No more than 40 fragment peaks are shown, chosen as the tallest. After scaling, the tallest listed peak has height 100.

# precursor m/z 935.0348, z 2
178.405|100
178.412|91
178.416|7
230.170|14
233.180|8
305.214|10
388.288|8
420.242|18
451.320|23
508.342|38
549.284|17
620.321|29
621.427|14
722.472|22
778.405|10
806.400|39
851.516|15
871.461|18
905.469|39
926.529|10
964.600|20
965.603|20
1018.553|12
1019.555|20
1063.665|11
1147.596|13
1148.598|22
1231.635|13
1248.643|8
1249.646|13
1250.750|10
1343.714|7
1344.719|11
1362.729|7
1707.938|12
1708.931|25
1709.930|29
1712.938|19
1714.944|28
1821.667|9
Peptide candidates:
- [TMTpro]-DEAWVLETIGK[TMTpro] (0.99)
Modifications: a TMTpro tag on the N-terminus and a TMTpro tag on K11
Formula: C73[13C]14H139N15[15N]4O25
Precursor error: +0.5 ppm
Matched intensity: 45%
Backbone bonds with an ion: 10 of 10
Taxon: Homo sapiens
Neutral mass: 1868.055 Da
Order taken from the database: none
Fragment assignments: intact tag at 305.214, b1 at 420.242, y1 at 451.320, y2 at 508.342, b2 at 549.284, b3 at 620.321, y3 at 621.427, y4 at 722.472, a4 at 778.405, b4 at 806.400, y5 at 851.516, b5 at 905.469, precursor-NH3^2 at 926.529, y6 at 964.600, y6 M+1 at 965.603, b6 at 1018.553, y7 at 1063.665, b7 at 1147.596, b8 at 1248.643, b9-H2O at 1343.714

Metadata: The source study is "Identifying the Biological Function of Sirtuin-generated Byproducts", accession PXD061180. Taxon: Homo sapiens. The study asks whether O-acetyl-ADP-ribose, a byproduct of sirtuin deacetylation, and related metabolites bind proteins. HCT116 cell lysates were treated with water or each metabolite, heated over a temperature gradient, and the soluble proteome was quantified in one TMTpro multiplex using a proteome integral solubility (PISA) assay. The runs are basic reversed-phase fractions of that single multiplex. Conditions of this sample: strain: HCT116; material: cell lysate; extract: soluble fraction after 48-58 °C heat gradient; multiplexed treatments: water control, O-acetyl-ADP-ribose, ADP-ribose, nicotinamide, NAD, AMP (1 mM each). Peptides were produced with trypsin as the protease. Precursors were fragmented using HCD; instrument: Orbitrap Fusion Lumos.